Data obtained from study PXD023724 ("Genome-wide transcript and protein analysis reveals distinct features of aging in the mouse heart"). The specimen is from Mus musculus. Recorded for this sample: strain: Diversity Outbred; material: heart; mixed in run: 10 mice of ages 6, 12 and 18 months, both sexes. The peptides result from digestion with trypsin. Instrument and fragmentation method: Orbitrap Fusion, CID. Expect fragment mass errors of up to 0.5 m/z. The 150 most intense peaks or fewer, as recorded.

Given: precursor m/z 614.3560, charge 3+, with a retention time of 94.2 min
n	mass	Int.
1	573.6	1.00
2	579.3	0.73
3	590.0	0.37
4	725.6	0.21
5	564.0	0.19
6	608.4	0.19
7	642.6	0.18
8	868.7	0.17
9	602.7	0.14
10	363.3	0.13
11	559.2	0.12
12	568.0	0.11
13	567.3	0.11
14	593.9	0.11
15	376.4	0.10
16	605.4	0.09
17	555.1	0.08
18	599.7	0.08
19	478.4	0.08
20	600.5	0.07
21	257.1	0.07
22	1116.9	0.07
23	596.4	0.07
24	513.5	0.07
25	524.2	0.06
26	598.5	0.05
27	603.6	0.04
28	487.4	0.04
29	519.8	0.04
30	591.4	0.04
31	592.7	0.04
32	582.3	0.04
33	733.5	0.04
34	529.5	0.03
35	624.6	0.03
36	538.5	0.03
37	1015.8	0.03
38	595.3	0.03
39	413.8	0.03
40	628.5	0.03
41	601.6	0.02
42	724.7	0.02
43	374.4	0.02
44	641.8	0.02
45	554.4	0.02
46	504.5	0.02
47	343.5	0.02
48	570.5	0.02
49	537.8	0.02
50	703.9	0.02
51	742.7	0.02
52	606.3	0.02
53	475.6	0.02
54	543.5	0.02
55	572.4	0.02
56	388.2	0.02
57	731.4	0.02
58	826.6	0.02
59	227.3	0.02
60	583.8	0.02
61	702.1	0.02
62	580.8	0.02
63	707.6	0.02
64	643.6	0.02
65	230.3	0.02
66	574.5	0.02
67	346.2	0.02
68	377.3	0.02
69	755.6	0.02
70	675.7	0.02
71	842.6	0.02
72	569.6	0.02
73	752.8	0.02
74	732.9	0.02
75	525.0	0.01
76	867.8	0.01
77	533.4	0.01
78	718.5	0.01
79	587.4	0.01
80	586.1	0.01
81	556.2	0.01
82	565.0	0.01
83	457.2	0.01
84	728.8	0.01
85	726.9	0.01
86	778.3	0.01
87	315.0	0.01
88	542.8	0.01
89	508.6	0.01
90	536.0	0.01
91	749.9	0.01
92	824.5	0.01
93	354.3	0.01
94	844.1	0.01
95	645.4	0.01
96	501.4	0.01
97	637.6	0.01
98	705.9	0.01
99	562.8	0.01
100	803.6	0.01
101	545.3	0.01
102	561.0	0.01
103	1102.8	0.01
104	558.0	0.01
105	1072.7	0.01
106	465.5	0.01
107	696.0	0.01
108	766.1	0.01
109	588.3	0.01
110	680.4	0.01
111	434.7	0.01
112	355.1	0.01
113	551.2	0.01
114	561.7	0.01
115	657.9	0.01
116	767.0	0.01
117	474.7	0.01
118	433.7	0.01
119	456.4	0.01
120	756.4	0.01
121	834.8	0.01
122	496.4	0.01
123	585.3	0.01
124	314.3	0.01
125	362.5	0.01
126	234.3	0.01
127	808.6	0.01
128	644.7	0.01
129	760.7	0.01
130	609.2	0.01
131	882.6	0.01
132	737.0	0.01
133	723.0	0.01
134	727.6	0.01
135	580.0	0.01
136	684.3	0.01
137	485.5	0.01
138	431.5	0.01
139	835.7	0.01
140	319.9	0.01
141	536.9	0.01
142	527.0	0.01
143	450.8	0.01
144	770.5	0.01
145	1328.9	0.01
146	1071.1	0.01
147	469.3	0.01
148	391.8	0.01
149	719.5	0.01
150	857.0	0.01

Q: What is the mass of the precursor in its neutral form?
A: From (m/z − 1.00728) × 3 we get 1840.046 Da.

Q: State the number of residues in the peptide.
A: It contains 12 residues.

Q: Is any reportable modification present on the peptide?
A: Yes, it is modified: a TMT 6/10/11-plex tag on the N-terminus and a TMT 6/10/11-plex tag on K12.

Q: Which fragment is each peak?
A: y1 +K[+229.1629] at 376.4, y2 +H at 513.5, y3 +D at 628.5, y4 +P at 725.6, y4(2+) at 363.3, y5(2+) +T at 413.8, y6(2+) +F at 487.4, b1 +[+229.1629]-I at 343.5, b4 +VTV at 642.6, b6 +PE at 868.7, b7 +F at 1015.8, b8 +T at 1116.9, b8(2+) at 559.2, b11(2+) +PDH at 733.5, y6-18(2+) at 478.4, y8-18(2+) at 591.4, b4-18 at 624.6, b9-18(2+) at 598.5, b11-18(2+) at 724.7, precursor-18(3+) at 608.4, y1 13C at 377.3, b4 13C at 643.6

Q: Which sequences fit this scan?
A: [+229.1629]-IVTVPEFTPDHK[+229.1629] (high)

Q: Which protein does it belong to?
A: Isoform 3 of Titin (Ttn, A2ASS6-3), residues 5234 to 5245 (shared; other genes: 1).